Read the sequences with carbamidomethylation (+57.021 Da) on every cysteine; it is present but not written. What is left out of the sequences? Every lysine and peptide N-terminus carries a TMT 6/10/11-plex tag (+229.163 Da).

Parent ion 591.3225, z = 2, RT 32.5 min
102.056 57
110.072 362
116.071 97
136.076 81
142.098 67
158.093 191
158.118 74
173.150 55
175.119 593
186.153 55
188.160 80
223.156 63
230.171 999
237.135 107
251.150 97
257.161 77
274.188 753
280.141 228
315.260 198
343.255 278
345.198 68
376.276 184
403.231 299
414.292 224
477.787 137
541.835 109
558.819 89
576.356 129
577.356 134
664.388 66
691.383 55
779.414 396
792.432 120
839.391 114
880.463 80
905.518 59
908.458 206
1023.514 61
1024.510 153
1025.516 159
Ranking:
#1 IAYSDEVR [0.99]
Elemental formula: C49[13C]4H85N12[15N]O17
Calculated monoisotopic mass: 1180.6291 Da
Precursor error: +1.1 ppm
Intensity explained: 65%
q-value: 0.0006
From protein: Vesicle transport through interaction with t-SNAREs homolog 1A (Vti1a, O89116)
Taxon: Mus musculus
Observed mass: 1180.630 Da
Peaks accounted for:
mz,ion
102.056,immonium E
136.076,immonium Y
158.093,y1-17
175.119,y1
230.171,whole tag
257.161,y2-17
274.188,y2
315.260,a1
343.255,b1
403.231,y3
414.292,b2
577.356,b3
664.388,b4
779.414,b5
839.391,y7
880.463,a6
908.458,b6

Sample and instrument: Source organism: Mus musculus. The peptides come from proteins digested with trypsin. Peptides were fragmented with HCD and the spectra were recorded on Q Exactive.